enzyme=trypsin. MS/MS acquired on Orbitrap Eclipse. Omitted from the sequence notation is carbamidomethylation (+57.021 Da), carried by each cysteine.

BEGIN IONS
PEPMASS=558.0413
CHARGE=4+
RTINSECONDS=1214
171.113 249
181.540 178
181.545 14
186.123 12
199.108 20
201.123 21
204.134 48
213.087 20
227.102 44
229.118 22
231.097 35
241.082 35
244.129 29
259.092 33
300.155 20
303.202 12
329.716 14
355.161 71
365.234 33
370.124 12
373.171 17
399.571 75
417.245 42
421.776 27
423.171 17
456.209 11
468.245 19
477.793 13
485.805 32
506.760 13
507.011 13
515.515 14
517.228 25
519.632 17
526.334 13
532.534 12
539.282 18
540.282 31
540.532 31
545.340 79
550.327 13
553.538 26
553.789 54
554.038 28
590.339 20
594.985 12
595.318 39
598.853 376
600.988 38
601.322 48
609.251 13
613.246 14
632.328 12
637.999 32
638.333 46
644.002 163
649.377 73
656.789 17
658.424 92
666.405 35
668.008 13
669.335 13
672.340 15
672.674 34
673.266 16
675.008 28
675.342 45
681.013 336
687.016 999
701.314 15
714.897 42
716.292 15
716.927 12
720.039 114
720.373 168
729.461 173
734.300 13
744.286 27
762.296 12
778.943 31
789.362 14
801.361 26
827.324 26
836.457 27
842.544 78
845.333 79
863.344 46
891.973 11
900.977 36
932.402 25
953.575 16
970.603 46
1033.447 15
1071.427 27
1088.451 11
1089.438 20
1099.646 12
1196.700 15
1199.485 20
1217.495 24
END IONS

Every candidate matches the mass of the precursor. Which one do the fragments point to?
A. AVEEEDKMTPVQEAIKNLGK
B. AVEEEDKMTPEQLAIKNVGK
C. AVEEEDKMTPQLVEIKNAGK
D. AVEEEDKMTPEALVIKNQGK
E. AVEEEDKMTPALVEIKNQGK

AVEEEDKMTPEQLAIKNVGK, labeled B. Matched b and y ions: 23 for A, 34 for B, 23 for C, 26 for D and 24 for E.

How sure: 99%
Annotated peaks: {"171.113": "b2", "186.123": "y2-H2O", "199.108": "int. TP", "201.123": "int. VE-CO", "204.134": "y2", "227.102": "int. PE", "229.118": "int. VE", "231.097": "int. EE-CO", "241.082": "int. EE-H2O", "244.129": "int. DK", "259.092": "int. EE", "300.155": "b3", "303.202": "y3", "329.716": "y6²⁺", "355.161": "int. PEQ", "365.234": "y7²⁺", "373.171": "int. EDK", "399.571": "y11³⁺", "417.245": "y4", "421.776": "y8²⁺", "456.209": "int. TPEQ", "468.245": "int. PEQL", "485.805": "y9²⁺", "515.515": "y18⁴⁺", "517.228": "b9²⁺", "519.632": "y14³⁺", "539.282": "int. PEQLA", "540.282": "y19⁴⁺", "540.532": "y19⁴⁺ iso1", "545.340": "y5", "550.327": "y10²⁺", "553.538": "precursor-H2O⁴⁺", "553.789": "precursor-NH3⁴⁺", "554.038": "precursor-NH3⁴⁺ iso1", "590.339": "y11-NH3²⁺", "598.853": "y11²⁺", "600.988": "y16³⁺", "601.322": "y16³⁺ iso1", "644.002": "y17³⁺", "649.377": "y12²⁺", "658.424": "y6", "673.266": "b6", "687.016": "y18³⁺", "714.897": "y13²⁺", "720.039": "y19³⁺", "720.373": "y19³⁺ iso1", "729.461": "y7", "778.943": "y14²⁺", "801.361": "b7", "836.457": "y15²⁺", "842.544": "y8", "891.973": "y16-H2O²⁺", "900.977": "y16²⁺", "932.402": "b8", "953.575": "y9-NH3", "970.603": "y9", "1033.447": "b9", "1099.646": "y10", "1196.700": "y11"}